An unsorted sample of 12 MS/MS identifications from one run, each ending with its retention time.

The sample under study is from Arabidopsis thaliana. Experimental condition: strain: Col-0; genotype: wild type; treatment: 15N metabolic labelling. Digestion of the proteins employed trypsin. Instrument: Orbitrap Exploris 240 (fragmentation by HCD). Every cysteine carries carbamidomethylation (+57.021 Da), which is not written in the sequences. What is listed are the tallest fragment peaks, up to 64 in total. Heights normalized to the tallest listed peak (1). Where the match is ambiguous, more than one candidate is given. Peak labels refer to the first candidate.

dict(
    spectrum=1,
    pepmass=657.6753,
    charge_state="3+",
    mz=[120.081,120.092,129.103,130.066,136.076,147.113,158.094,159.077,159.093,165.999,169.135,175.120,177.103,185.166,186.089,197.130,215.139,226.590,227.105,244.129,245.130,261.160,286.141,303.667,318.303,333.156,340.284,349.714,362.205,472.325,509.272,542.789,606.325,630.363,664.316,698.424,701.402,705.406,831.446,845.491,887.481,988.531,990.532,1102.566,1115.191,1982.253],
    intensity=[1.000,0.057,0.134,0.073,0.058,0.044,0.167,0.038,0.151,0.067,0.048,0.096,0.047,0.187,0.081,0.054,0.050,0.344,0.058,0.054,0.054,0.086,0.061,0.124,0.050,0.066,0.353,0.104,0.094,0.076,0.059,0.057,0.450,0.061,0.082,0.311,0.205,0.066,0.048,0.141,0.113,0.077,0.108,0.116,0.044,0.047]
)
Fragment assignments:
- 120.081: imm(F)
- 129.103: y(1)-H2O
- 147.113: y(1)
- 158.094: a(2)
- 169.135: int VP-CO
- 186.089: b(2)
- 197.130: int VP
- 244.129: y(2)-NH3
- 245.130: int PF
- 261.160: y(2)
- 286.141: int LGD
- 303.667: y(5)^2
- 333.156: b(3)
- 362.205: y(3)
- 509.272: y(4)
- 606.325: y(5)
- 664.316: b(6)
- 705.406: y(6)
- 990.532: y(9)
Peptide candidates:
  NAFSLMFGLGDLVPFTNK (confidence 0.99)
RT (min): 96.3

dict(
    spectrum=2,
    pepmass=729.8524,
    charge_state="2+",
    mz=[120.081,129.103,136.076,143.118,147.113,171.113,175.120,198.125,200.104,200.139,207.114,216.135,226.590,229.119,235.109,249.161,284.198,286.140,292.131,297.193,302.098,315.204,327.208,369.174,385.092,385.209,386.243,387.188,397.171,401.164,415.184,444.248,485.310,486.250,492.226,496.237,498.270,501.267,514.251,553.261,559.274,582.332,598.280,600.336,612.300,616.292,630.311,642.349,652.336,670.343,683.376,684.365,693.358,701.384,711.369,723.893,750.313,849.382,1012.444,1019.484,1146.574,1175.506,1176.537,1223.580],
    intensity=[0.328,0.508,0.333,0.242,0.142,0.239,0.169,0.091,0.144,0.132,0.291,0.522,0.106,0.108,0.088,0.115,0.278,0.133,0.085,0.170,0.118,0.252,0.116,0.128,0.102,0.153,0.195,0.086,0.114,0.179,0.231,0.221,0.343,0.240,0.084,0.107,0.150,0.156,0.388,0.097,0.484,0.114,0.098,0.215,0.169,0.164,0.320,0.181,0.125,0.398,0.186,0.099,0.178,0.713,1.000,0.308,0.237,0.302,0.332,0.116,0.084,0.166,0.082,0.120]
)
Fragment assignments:
- 129.103: y(1)-H2O
- 136.076: imm(Y)
- 143.118: a(2)
- 147.113: y(1)
- 171.113: b(2)
- 200.139: y(2)-H2O
- 284.198: b(3)
- 492.226: y(4)
- 750.313: y(6)
- 849.382: y(7)
- 1012.444: y(8)
- 1175.506: y(9)
Peptide candidates:
  GLLYYVEENCAK (confidence 0.99)
RT (min): 43.4

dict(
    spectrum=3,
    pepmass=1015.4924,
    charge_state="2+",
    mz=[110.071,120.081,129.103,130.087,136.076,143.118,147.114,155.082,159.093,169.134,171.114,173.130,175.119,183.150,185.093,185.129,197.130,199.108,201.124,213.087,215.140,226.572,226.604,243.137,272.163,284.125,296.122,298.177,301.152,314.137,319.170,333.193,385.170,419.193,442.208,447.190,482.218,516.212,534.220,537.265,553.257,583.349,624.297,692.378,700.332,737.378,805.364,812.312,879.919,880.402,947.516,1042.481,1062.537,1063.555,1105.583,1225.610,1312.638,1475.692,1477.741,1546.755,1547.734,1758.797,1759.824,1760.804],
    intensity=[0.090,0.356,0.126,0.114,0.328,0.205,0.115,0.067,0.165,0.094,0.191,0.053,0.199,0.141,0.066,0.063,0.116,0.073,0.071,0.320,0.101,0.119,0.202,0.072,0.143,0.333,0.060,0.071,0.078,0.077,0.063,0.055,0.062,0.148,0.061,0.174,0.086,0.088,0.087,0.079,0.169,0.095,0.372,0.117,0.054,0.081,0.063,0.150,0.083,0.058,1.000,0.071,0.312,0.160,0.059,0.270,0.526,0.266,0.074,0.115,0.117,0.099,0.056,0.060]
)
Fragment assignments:
- 120.081: imm(F)
- 136.076: imm(Y)
- 143.118: a(2)
- 171.114: b(2)
- 175.119: y(1)
- 185.093: int PD-CO
- 185.129: int IA
- 197.130: int LT-H2O
- 199.108: int TP
- 213.087: int PD
- 215.140: int LT
- 272.163: b(3)
- 284.125: int PDA
- 296.122: int TPD-H2O
- 314.137: int TPD
- 385.170: int TPDA
- 447.190: int PDAY
- 482.218: y(3)
- 534.220: int PDAYS
- 537.265: b(6)-H2O
- 553.257: y(4)
- 624.297: y(5)
- 700.332: b(7)-H2O
- 737.378: y(6)
- 805.364: b(8)
- 879.919: y(15)^2
- 947.516: y(8)
- 1062.537: y(9)
- 1225.610: y(10)
- 1312.638: y(11)
- 1475.692: y(12)
- 1477.741: b(14)
- 1546.755: y(13)
- 1758.797: y(15)
Peptide candidates:
  GLTPDAYSYDPLIAAFCR (confidence 0.99)
RT (min): 77.2

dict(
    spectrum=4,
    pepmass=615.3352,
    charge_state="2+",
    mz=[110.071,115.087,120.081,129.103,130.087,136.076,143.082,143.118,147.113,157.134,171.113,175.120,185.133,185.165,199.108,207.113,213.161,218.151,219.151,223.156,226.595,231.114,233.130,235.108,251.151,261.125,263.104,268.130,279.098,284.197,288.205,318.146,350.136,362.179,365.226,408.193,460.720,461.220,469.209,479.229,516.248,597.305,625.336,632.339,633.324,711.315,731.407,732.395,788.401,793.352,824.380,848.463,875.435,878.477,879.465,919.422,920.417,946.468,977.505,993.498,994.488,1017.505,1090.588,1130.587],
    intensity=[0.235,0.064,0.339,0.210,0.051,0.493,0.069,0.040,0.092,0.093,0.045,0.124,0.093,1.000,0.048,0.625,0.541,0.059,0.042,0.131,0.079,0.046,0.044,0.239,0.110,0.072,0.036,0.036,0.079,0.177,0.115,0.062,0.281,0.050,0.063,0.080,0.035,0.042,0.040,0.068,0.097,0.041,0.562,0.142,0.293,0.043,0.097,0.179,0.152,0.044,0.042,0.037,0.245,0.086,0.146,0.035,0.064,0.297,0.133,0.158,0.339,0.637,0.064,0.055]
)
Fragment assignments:
- 115.087: int AA-CO
- 120.081: imm(F)
- 129.103: y(1)-H2O
- 130.087: y(1)-NH3
- 136.076: imm(Y)
- 143.082: int AA
- 147.113: y(1)
- 185.165: a(2)
- 213.161: b(2)
- 218.151: y(2)
- 233.130: int YP-CO
- 261.125: int YP
- 284.197: b(3)
- 408.193: int PYF
- 479.229: int PYFA
- 625.336: y(5)
- 788.401: y(6)
- 875.435: y(7)
- 946.468: y(8)
- 1017.505: y(9)
- 1130.587: y(10)
Peptide candidates:
  VLAASYPYFAK (confidence 0.99)
Likely co-fragmented peptide: AYDFVSQEIR (2+, m/z 614.31): y(1) 175.120, b(2) 235.108, y(2) 288.205, b(3) 350.136, y(5) 632.339, y(6) 731.407, y(7) 878.477, y(8) 993.498
RT (min): 41.2

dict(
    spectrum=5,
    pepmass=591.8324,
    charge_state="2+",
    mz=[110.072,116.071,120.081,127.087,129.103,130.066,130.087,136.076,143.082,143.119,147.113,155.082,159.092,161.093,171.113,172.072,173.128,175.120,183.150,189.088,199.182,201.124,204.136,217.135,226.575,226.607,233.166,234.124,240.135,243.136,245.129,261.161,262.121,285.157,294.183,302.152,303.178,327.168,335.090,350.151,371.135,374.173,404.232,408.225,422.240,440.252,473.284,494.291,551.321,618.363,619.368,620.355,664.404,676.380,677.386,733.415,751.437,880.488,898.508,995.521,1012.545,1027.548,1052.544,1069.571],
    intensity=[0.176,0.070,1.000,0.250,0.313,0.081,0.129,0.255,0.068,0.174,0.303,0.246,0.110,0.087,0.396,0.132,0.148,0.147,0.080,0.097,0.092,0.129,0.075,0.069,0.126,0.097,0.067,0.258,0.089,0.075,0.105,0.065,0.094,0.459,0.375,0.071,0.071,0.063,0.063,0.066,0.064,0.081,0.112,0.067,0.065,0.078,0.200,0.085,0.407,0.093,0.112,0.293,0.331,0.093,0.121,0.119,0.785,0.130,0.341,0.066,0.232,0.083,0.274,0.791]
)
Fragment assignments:
- 120.081: imm(F)
- 129.103: y(1)-H2O
- 130.087: y(1)-NH3
- 143.119: a(2)
- 147.113: y(1)
- 171.113: b(2)
- 172.072: int GN
- 173.128: int SL-CO
- 201.124: int SL
- 233.166: int IF-CO
- 234.124: int NF-CO
- 261.161: int IF
- 262.121: int NF
- 285.157: b(3)
- 294.183: y(2)
- 551.321: y(5)
- 664.404: y(6)
- 751.437: y(7)
- 880.488: y(8)-H2O
- 898.508: y(8)
- 995.521: y(9)-NH3
- 1012.545: y(9)
- 1052.544: y(10)-NH3
- 1069.571: y(10)
Peptide candidates:
  IGNFSLGSIFK (confidence 0.99)
RT (min): 61.9

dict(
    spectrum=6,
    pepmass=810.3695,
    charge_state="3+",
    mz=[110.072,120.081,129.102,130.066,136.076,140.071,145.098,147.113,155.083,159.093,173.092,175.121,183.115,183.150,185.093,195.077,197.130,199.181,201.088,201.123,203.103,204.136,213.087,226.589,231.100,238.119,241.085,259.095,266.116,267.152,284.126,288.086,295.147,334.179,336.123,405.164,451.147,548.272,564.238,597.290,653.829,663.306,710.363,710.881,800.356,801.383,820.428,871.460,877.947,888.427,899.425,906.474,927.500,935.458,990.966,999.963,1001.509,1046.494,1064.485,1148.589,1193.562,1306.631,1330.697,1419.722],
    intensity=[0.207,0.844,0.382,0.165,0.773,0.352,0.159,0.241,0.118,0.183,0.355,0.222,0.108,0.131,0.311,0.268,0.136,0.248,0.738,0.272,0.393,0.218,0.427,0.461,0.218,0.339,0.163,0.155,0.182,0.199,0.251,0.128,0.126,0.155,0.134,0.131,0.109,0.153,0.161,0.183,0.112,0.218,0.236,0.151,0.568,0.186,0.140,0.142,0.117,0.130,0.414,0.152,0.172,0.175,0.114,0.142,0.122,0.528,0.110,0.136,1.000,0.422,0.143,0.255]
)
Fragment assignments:
- 110.072: imm(H)
- 120.081: imm(F)
- 129.102: y(1)-H2O
- 136.076: imm(Y)
- 145.098: int TA-CO
- 147.113: y(1)
- 155.083: int TA-H2O
- 173.092: int TA
- 201.088: int AE
- 203.103: a(2)
- 204.136: y(2)
- 213.087: b(2)-H2O
- 231.100: b(2)
- 241.085: int EE-H2O
- 259.095: int EE
- 267.152: int FF-CO
- 284.126: b(3)-H2O
- 288.086: int DDG
- 295.147: int FF
- 334.179: int GYL
- 336.123: int DGY
- 451.147: int DDGY
- 548.272: y(5)
- 597.290: y(10)^2
- 653.829: y(11)^2
- 663.306: y(6)
- 710.363: y(12)^2
- 800.356: y(7)
- 899.425: y(8)
- 990.966: y(17)-H2O^2
- 999.963: y(17)^2
- 1046.494: y(9)
- 1064.485: y(18)^2
- 1193.562: y(10)
- 1306.631: y(11)
- 1419.722: y(12)
Peptide candidates:
  ETAEEDDGYLIFFVHDENTGK (confidence 0.99)
RT (min): 62.0

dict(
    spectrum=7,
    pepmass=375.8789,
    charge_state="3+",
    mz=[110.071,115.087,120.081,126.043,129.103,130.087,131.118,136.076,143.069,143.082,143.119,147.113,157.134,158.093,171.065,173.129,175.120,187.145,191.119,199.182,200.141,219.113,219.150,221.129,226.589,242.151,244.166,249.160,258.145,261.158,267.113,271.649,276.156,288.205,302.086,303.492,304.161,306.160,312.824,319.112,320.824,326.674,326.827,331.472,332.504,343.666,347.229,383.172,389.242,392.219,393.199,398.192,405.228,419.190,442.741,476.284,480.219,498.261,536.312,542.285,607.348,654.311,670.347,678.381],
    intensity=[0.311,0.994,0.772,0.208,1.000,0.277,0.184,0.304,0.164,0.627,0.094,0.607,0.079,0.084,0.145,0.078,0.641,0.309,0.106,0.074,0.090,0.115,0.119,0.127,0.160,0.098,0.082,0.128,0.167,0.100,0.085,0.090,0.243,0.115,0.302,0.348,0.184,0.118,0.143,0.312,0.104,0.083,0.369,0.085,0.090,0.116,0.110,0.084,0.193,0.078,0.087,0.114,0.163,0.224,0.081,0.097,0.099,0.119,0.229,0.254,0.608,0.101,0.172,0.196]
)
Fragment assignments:
- 110.071: imm(H)
- 158.093: y(1)-NH3
- 175.120: y(1)
- 242.151: b(2)
- 271.649: y(4)^2
- 306.160: y(2)
- 392.219: y(6)^2
- 405.228: y(3)
- 442.741: y(7)^2
- 498.261: y(8)-NH3^2
- 542.285: y(4)
- 670.347: y(5)
Peptide candidates:
  LQTLQHVMR (confidence 0.99)
Likely co-fragmented peptide: AAAFLEK (2+, m/z 375.21): b(2) 143.082, y(1) 147.113, y(2) 276.156, y(3) 389.242, y(4) 536.312, y(5) 607.348, y(6) 678.381
RT (min): 21.0

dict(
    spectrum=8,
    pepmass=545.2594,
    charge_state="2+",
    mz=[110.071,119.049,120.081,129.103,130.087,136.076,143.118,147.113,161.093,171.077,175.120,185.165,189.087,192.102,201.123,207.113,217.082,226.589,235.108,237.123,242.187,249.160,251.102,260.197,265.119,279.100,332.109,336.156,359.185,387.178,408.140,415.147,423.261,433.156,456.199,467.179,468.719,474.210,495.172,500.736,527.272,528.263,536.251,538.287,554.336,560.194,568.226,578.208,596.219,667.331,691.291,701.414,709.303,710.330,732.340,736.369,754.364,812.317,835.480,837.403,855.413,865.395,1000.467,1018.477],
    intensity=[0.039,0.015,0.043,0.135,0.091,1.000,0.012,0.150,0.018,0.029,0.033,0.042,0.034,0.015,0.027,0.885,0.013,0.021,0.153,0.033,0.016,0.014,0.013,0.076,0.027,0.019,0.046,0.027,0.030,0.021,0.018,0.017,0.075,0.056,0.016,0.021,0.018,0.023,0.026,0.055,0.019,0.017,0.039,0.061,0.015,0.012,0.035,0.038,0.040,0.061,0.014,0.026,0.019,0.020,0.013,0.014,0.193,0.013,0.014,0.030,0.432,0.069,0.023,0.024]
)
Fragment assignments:
- 129.103: y(1)-H2O
- 130.087: y(1)-NH3
- 136.076: imm(Y)
- 147.113: y(1)
- 161.093: int TS-CO
- 171.077: int TS-H2O
- 189.087: int TS
- 207.113: a(2)
- 217.082: int SE
- 235.108: b(2)
- 237.123: int YT-CO
- 242.187: y(2)-H2O
- 251.102: int DY-CO
- 260.197: y(2)
- 265.119: int YT
- 279.100: int DY
- 332.109: int SED
- 336.156: b(3)
- 408.140: int EDY
- 423.261: y(3)
- 433.156: int TSED
- 495.172: int SEDY
- 500.736: y(8)-H2O^2
- 536.251: prec-H2O^2
- 538.287: y(4)
- 667.331: y(5)
- 754.364: y(6)
- 812.317: b(7)-H2O
- 837.403: y(7)-H2O
- 855.413: y(7)
- 1000.467: y(8)-H2O
- 1018.477: y(8)
Peptide candidates:
  AYTSEDYLK (confidence 0.99)
RT (min): 24.4

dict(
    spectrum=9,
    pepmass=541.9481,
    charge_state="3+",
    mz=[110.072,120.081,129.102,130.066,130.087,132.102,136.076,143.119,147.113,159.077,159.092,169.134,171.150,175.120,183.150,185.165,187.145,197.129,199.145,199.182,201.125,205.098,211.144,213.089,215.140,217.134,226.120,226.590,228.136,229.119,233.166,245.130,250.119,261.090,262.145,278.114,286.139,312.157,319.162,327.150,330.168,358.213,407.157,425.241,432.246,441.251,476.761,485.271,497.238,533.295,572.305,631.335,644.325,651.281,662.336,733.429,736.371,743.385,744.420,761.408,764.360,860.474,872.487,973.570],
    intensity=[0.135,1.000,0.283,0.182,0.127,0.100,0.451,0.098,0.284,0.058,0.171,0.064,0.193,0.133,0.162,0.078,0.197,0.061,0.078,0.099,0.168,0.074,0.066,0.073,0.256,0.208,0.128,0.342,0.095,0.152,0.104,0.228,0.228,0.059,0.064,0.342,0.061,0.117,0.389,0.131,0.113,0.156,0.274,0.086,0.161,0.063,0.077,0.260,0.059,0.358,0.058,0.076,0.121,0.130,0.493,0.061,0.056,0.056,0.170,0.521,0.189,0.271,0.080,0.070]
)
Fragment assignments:
- 120.081: imm(F)
- 129.102: y(1)-H2O
- 130.087: y(1)-NH3
- 136.076: imm(Y)
- 147.113: y(1)
- 171.150: int VV-CO
- 187.145: int TI-CO
- 197.129: int TI-H2O
- 199.145: int VV
- 201.125: int VE-CO
- 215.140: int TI
- 217.134: int PF-CO
- 229.119: int VE
- 245.130: int PF
- 250.119: a(2)
- 261.090: b(2)-NH3
- 278.114: b(2)
- 286.139: int IGD
- 312.157: int VET-H2O
- 319.162: y(3)
- 330.168: int VET
- 358.213: int PFI
- 407.157: b(3)
- 432.246: y(4)
- 533.295: y(5)
- 644.325: y(6)-H2O
- 651.281: b(5)
- 662.336: y(6)
- 736.371: a(6)
- 761.408: y(7)
- 764.360: b(6)
- 860.474: y(8)
Peptide candidates:
  NYEPFIVVETIGDK (confidence 0.99)
RT (min): 63.1

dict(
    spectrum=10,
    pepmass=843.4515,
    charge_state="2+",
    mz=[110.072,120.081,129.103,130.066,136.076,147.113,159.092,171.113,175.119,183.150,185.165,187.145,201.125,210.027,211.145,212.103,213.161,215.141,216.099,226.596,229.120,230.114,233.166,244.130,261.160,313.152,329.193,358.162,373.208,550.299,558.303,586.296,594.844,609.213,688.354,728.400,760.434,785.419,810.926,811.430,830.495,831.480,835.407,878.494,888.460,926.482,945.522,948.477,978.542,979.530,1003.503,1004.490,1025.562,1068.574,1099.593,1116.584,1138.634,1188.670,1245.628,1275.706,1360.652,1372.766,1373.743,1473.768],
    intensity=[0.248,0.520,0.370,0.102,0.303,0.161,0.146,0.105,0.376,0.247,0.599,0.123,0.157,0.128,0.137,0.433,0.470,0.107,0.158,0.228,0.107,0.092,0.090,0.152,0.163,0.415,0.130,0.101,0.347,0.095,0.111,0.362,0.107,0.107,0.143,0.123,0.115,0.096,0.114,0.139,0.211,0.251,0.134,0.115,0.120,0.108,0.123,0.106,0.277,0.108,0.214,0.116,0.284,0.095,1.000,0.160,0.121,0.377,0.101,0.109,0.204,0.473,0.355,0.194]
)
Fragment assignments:
- 129.103: y(1)-H2O
- 147.113: y(1)
- 185.165: a(2)
- 213.161: b(2)
- 373.208: y(3)
- 688.354: y(6)
- 1003.503: y(9)
- 1116.584: y(10)
- 1245.628: y(11)
- 1360.652: y(12)
Peptide candidates:
  VIIDELDSISDLPEK (confidence 0.99)
RT (min): 62.8

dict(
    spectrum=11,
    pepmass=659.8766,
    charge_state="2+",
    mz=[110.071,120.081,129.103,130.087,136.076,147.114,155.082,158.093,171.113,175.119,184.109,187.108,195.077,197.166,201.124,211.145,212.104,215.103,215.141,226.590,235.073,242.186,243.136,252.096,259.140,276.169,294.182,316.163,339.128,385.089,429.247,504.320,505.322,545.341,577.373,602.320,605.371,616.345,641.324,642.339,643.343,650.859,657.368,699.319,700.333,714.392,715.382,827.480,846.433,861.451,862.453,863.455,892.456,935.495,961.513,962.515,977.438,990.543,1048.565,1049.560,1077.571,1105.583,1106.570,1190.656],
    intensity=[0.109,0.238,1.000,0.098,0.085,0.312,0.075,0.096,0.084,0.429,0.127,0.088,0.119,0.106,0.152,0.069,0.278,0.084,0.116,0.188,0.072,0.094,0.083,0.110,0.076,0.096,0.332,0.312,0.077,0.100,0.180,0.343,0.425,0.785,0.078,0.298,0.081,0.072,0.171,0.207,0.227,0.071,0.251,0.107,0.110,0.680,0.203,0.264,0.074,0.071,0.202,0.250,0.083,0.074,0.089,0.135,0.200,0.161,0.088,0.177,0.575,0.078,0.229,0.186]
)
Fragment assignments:
- 136.076: imm(Y)
- 158.093: y(1)-NH3
- 175.119: y(1)
- 212.104: int GPG
- 242.186: b(2)
- 316.163: y(3)-NH3
- 429.247: y(4)-NH3
- 577.373: a(5)
- 605.371: b(5)
- 657.368: y(7)
- 714.392: y(8)
- 827.480: y(9)
- 990.543: y(10)
- 1077.571: y(11)
- 1190.656: y(12)
Peptide candidates:
  KLSYLGPGGLTGR (confidence 0.95)
RT (min): 29.2

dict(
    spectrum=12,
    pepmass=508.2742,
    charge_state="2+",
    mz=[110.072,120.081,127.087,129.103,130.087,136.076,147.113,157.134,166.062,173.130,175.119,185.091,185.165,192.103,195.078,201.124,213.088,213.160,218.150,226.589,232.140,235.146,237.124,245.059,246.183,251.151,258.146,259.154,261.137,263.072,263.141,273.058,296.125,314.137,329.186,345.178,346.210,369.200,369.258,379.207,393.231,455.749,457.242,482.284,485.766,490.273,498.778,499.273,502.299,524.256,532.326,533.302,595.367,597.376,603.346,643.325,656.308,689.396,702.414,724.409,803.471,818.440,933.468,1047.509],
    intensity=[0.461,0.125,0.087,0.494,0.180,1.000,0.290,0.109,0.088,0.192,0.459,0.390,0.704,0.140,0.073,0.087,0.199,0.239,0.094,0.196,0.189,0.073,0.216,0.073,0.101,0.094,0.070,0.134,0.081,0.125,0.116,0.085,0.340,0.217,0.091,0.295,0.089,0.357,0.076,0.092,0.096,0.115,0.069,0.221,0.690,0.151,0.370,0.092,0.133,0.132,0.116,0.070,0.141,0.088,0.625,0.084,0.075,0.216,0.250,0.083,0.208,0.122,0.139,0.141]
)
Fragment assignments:
- 129.103: y(1)-H2O
- 130.087: y(1)-NH3
- 147.113: y(1)
- 185.091: a(2)
- 195.078: b(2)-H2O
- 201.124: y(2)-NH3
- 213.088: b(2)
- 218.150: y(2)
- 258.146: int VTG
- 296.125: b(3)-H2O
- 314.137: b(3)
- 329.186: y(3)-NH3
- 346.210: y(3)
- 393.231: y(8)-H2O^2
- 499.273: prec-H2O^2
- 502.299: y(5)
- 603.346: y(6)
- 702.414: y(7)
- 803.471: y(8)
Peptide candidates:
  DPTVTGVQAK (confidence 0.99)
RT (min): 19.2